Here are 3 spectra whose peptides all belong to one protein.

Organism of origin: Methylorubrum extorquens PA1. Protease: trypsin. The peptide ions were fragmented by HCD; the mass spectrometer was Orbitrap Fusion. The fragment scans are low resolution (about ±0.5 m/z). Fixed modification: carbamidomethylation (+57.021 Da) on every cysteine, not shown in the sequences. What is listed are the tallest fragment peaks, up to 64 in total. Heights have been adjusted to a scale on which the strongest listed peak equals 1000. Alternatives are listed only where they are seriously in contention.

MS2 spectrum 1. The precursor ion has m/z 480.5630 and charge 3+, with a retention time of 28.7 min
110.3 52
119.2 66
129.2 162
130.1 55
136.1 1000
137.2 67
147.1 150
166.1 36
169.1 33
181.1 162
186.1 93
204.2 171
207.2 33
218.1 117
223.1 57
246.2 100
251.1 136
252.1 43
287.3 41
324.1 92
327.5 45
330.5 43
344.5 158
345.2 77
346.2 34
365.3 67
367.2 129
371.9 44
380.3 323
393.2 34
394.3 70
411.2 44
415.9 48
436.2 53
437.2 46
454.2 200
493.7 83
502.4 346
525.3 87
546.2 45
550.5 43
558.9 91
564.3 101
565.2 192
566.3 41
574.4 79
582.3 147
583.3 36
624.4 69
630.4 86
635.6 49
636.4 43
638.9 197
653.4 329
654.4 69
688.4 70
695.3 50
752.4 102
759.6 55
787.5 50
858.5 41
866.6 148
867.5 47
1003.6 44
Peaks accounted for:
* 147.1 = y1
* 204.2 = y2
* 367.2 = y3
* 454.2 = y4
* 582.3 = y5
* 653.4 = y6
* 752.4 = y7
* 866.6 = y8
* 1003.6 = y9
* 502.4 = y9++
* 558.9 = y10++
* 638.9 = y11++
* 324.1 = b2
* 574.4 = b4
* 688.4 = b5
* 344.5 = b5++
* 787.5 = b6
* 394.3 = b6++
* 858.5 = b7
* 129.2 = y1-H2O
* 186.1 = y2-H2O
* 436.2 = y4-H2O
* 564.3 = y5-H2O
* 565.2 = y5-NH3
* 136.1 = imm. Y
* 566.3 = y5-NH3 M+1
* 583.3 = y5 M+1
* 654.4 = y6 M+1
* 867.5 = y8 M+1
Call: YCIHNVAQSYGK
Probability: 99%

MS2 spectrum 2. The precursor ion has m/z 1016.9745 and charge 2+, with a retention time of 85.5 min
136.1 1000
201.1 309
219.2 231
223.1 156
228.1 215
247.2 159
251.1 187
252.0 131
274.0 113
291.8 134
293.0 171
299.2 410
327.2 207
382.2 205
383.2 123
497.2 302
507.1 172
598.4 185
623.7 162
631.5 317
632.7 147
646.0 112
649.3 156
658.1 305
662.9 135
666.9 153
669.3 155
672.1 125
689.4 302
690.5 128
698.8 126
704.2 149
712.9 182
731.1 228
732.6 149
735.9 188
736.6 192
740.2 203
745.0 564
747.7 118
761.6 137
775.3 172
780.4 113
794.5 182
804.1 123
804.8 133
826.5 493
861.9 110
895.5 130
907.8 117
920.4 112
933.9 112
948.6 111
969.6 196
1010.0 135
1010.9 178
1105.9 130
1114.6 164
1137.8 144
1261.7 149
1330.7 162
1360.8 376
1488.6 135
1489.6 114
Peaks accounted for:
* 219.2 = y2
* 382.2 = y3
* 293.0 = b2
* 775.3 = b6
* 1114.6 = b9
* 1261.7 = b10
* 631.5 = b10++
* 1360.8 = b11
* 1488.6 = b12
* 745.0 = b12++
* 826.5 = b13++
* 201.1 = y2-H2O
* 689.4 = y11-H2O++
* 1489.6 = b12 M+1
Call: YEM(ox)TPHPIEFVQYYSL
Probability: 98%

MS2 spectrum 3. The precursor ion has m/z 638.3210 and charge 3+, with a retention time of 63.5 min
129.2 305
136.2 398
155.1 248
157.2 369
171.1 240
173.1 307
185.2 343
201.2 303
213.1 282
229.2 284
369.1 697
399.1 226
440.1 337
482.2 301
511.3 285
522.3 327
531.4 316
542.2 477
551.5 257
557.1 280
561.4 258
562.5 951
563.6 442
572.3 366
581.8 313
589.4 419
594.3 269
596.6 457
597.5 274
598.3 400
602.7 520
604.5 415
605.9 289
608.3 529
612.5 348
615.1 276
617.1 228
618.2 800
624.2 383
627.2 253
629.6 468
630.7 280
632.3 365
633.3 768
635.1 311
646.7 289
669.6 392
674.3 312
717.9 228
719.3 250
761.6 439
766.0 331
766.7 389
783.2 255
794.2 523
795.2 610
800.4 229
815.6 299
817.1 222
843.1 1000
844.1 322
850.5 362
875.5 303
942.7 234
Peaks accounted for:
* 369.1 = y3
* 482.2 = y4
* 766.0 = y13++
* 511.3 = y13+++
* 794.2 = y14++
* 843.1 = y15++
* 562.5 = y15+++
* 229.2 = b2
* 551.5 = b6
* 399.1 = b8++
* 201.2 = a2
* 632.3 = p-H2O+++
* 136.2 = imm. Y
Call: IDPGPAMDKDLYDLPPR
Probability: 98%

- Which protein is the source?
  Glutamine synthetase (glnA, A0A1S1P5A7).

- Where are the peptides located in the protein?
  YCIHNVAQSYGK (241-252), IDPGPAMDKDLYDLPPR (387-403), YEMTPHPIEFVQYYSL (454-469).

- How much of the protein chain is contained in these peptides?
  They account for 45 of the protein's 469 residues (10%).